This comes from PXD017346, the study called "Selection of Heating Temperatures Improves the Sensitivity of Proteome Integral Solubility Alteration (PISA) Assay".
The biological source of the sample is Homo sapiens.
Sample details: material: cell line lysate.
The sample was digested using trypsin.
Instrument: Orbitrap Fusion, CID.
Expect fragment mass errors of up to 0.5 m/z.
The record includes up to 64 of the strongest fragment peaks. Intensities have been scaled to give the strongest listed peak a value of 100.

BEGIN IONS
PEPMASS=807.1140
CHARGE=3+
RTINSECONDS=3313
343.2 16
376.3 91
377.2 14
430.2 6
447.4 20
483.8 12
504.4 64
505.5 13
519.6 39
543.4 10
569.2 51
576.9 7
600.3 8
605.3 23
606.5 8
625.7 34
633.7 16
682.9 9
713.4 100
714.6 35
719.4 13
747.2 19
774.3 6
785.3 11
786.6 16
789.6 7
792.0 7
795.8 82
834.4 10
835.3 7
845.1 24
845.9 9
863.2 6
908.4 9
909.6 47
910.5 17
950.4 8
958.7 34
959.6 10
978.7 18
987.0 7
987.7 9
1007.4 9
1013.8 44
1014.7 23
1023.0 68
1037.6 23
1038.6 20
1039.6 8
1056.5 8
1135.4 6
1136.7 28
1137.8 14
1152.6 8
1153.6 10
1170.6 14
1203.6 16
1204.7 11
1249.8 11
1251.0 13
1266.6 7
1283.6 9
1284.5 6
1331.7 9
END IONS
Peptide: (+229.16)-ISLGLPVGAVINC(+47.98)ADNTGAK(+229.16)
Assignment confidence: 85%
Competing matches: anything else [15%]
Modifications: a TMT 6/10/11-plex tag on the N-terminus, trioxidation on C13 and a TMT 6/10/11-plex tag on K20 | Formula: C98[13C]8H181N25[15N]2O34S | Matched intensity: 67% | Backbone bonds with an ion: 15 of 19 | Protein: Large ribosomal subunit protein uL14 (RPL23, P62829) | Precursor neutral mass: 2418.320 Da | Residues whose order the peaks leave open: S2-L3, P6-V7, G8-A9, C13-A14
Fragment ions: 343.2 [b_1]; 376.3 [y_1]; 377.2 [y_1 isotope]; 447.4 [y_2]; 504.4 [y_3]; 505.5 [y_3 isotope]; 543.4 [b_3]; 569.2 [b_10++]; 600.3 [b_4]; 605.3 [y_4]; 606.5 [y_4 isotope]; 625.7 [b_11++]; 682.9 [y_11-H2O++ or b_12++]; 713.4 [b_5]; 714.6 [b_5 isotope]; 719.4 [y_5]; 834.4 [y_6]; 835.3 [y_6 isotope]; 845.1 [y_15-H2O++]; 908.4 [b_16++]; 909.6 [b_7]; 958.7 [b_17++]; 1013.8 [b_19-H2O++]; 1023.0 [b_19++]; 1037.6 [b_9]; 1056.5 [y_8]; 1136.7 [b_10]; 1137.8 [b_10 isotope]; 1152.6 [y_9-H2O]; 1170.6 [y_9]; 1249.8 [b_11]; 1266.6 [y_10-NH3]; 1283.6 [y_10]; 1284.5 [y_10 isotope]